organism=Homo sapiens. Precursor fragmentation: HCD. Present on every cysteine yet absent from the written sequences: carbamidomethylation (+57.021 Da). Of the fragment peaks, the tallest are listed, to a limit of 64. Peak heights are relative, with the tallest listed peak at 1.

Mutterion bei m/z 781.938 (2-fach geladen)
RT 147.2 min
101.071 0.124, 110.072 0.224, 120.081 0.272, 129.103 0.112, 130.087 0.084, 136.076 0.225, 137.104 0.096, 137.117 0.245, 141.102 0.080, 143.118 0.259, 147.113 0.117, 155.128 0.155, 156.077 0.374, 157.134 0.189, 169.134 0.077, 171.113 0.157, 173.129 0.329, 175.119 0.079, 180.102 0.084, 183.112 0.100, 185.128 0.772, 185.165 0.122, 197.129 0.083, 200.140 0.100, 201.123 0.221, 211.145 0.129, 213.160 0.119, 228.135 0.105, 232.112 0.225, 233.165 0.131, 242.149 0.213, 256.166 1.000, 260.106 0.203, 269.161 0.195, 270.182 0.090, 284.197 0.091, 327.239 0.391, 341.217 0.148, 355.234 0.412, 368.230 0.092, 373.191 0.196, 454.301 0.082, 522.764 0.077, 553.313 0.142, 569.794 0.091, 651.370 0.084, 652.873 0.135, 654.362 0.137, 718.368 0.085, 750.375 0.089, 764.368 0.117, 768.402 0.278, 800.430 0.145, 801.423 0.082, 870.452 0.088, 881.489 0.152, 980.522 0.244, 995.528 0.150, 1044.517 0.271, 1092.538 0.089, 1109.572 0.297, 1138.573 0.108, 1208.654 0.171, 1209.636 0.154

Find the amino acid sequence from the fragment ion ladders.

Precursor (2+) at m/z 781.938: neutral mass 1561.861 Da.

y fragments, read from the C-terminus, starting with one water and one proton (19.018):
y1 156.077: +137.059 = H
y2 269.161: +113.084 = L/I
y3 368.230: +99.069 = V
y5 553.313: +185.083 = perhaps A + N, or G + Q (order unknown)
y6 654.362: +101.049 = T
y7 768.402: +114.040 = N
y8 881.489: +113.087 = L/I
y9 995.528: +114.039 = N
y10 1109.572: +114.044 = N
y11 1208.654: +99.082 = V
Difference between MH+ and the last y ion: 354.21 = a gap that this step does not resolve

The b-ion series, read from the N-terminus, with a start of 1.007 (one proton):
b2 185.128: +184.121 = perhaps A + L/I (order unknown)
b3 256.166: +71.038 = A
b4 355.234: +99.068 = V
b5 454.301: +99.067 = V

The steps fix <184.121>AVVNNLNT<185.083>VLH, where a mass stands for residues that they leave open. Any L could be I.

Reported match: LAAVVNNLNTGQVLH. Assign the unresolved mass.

Gap 184.121 -> LA (184.121)
Gap 185.083 -> GQ (185.080)
Total: 1561.858 Da calculated, 1561.861 Da from the precursor.

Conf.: 99%
Interpreted peaks: b3 at 256.166; b2 at 185.128; b4 at 355.234; a4 at 327.239; y1 at 156.077; y10 at 1109.572; y7 at 768.402; internal AV-CO at 143.118; immonium H at 110.072; internal AAV at 242.149; y2 at 269.161; a2 at 157.134; y11 at 1208.654; internal AV at 171.113; y8 at 881.489; y9 at 995.528; internal QVL at 341.217; y5 at 553.313; y6 at 654.362; immonium Q at 101.071; internal VL-CO at 185.165; internal VL at 213.160; internal NL at 228.135; internal NL-CO at 200.140; y3 at 368.230; internal AVV at 270.182; y10-NH3 at 1092.538; b5 at 454.301